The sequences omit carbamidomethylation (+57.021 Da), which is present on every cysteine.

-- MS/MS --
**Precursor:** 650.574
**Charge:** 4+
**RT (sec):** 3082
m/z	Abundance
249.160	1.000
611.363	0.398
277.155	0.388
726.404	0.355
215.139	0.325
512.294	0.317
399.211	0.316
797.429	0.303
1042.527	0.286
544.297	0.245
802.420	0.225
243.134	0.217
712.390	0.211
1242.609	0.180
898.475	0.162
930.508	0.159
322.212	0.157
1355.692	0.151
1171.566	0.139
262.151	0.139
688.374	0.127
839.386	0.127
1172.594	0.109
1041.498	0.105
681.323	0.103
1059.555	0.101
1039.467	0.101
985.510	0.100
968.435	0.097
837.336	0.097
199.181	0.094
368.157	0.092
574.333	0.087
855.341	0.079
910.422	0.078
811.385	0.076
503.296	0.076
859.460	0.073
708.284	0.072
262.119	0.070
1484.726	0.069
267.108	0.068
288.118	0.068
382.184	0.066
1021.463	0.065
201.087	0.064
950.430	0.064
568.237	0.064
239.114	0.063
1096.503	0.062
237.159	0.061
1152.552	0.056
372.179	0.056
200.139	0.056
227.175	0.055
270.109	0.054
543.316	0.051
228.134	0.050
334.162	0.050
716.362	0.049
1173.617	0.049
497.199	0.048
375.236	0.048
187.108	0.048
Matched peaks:
262.15,y2
399.21,y3
512.29,y4
611.36,y5
797.43,y7
898.48,y8
985.51,y9
1042.53,y10
1171.57,y11
1242.61,y12
1355.69,y13
1484.73,y14
277.16,b2
382.18,y3-NH3
249.16,a2
199.18,int(LL-CO)
201.09,int(AE)
215.14,int(LE-CO)
227.18,int(LL)
239.11,int(TH)
243.13,int(LE)
267.11,int(HE)
270.11,int(EGT-H2O)
288.12,int(EGT)
368.16,int(ETH)
497.20,int(ETHE)
Proposed peptides:
1. YLLEGTAETHELAEGSTADVLHSR (prob. 99%)
Modified residues: none
Molecular formula: C111H175N31O41
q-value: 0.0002
Protein: Intermembrane lipid transfer protein VPS13C (VPS13C, Q709C8)

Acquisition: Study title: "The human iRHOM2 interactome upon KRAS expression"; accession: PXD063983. Sample from Homo sapiens. Recorded for this sample: material: cells (anti-HA immunoprecipitate); genotype: empty vector; treatment: GFP control; medium: DMEM high glucose with 10% FBS; extract: anti-HA pull-down, on-bead tryptic digest. The protease used was trypsin. MS/MS on Q Exactive, fragmentation by HCD.